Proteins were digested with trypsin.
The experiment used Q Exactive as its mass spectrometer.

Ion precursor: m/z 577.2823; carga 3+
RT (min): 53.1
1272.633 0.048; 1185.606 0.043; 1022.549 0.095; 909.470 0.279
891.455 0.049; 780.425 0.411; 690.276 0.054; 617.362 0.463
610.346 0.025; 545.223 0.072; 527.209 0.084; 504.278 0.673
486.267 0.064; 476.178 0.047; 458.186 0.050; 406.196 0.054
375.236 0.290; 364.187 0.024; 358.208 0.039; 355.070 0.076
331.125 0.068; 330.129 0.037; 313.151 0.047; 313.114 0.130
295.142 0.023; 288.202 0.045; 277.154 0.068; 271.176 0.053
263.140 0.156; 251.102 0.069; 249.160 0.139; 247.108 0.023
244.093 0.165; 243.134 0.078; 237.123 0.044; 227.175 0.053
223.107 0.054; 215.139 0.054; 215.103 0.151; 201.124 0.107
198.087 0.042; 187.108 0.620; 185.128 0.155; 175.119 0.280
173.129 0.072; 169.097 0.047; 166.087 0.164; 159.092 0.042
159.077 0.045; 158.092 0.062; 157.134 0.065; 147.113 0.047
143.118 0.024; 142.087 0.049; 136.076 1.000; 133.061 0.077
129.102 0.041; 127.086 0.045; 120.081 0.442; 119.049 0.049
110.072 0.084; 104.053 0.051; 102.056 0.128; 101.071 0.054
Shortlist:
  DVDQSYLEYLESLR: 99%
PTMs: none
Calculated mass: 1728.8206 Da
Error: +2.6 ppm
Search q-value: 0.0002
Precursor neutral mass: 1728.825 Da
Ions assigned: Imm-Y 136.08, y4 504.28, a2 187.11, y5 617.36, y6 780.43, y3 375.24, y1 175.12, y7 909.47, internal-DQ 244.09, b2 215.10, internal-YL-28 249.16, internal-DQS-18 313.11, Imm-E 102.06, internal-SL 201.12, y8 1022.55, b5-18 527.21, internal-LE 243.13, internal-SL-28 173.13, b5 545.22, internal-SY 251.10, internal-YL 277.15, internal-DQS 331.13, y4-18 486.27, y1-17 158.09, Imm-Q 101.07, internal-LE-28 215.14, internal-YLE 406.20, b6-18 690.28, internal-SY-28 223.11, y2-17 271.18, b4 458.19, y7-18 891.46, y10 1272.63, y2 288.20, y9 1185.61, y3-17 358.21, b3 330.13, internal-SYL 364.19